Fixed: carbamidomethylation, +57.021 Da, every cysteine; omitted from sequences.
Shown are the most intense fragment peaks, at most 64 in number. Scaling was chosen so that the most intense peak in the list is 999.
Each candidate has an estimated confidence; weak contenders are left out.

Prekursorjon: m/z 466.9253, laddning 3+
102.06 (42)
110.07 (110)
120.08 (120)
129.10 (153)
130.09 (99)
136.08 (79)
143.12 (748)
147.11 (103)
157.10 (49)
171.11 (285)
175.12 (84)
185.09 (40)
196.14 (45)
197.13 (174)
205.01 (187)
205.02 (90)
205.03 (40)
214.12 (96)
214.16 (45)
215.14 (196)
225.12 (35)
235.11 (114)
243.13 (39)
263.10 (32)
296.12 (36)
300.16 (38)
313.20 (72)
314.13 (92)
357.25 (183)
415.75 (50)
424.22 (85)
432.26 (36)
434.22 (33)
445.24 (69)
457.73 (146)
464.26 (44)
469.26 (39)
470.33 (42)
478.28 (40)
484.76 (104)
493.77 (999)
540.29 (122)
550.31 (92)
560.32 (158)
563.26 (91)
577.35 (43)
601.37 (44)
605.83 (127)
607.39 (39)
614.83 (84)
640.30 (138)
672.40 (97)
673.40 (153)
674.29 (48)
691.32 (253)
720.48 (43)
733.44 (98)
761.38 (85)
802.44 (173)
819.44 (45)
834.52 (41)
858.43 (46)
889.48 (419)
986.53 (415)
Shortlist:
- GLELPSEIQREK, probability 99%
Modified residues: none
Monoisotopic mass: 1397.7514 Da
Error: +1.9 ppm
Intensity explained: 60%
Cleavages seen: 9 of 11
From protein: Protein FAM3B (FAM3B, P58499)
Residues the ladder does not order: G1-L2, R10-E11
Annotated peaks: 102.06 [immonium E]; 129.10 [y1-H2O]; 130.09 [y1-NH3]; 143.12 [a2]; 147.11 [y1]; 157.10 [int. PS-CO]; 171.11 [b2]; 185.09 [int. PS]; 215.14 [int. LE-CO]; 225.12 [int. LE-H2O]; 243.13 [int. LE]; 296.12 [int. PSE-H2O]; 300.16 [b3]; 314.13 [int. PSE]; 432.26 [y3]; 445.24 [y7++]; 484.76 [y8-H2O++]; 493.77 [y8++]; 550.31 [y9++]; 560.32 [y4]; 605.83 [y10-H2O++]; 614.83 [y10++]; 673.40 [y5]; 802.44 [y6]; 889.48 [y7]; 986.53 [y8]

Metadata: The sample derives from Homo sapiens. Sample details: material: saliva; clinical group: healthy. The sample was digested using trypsin. Ion dissociation was performed by HCD.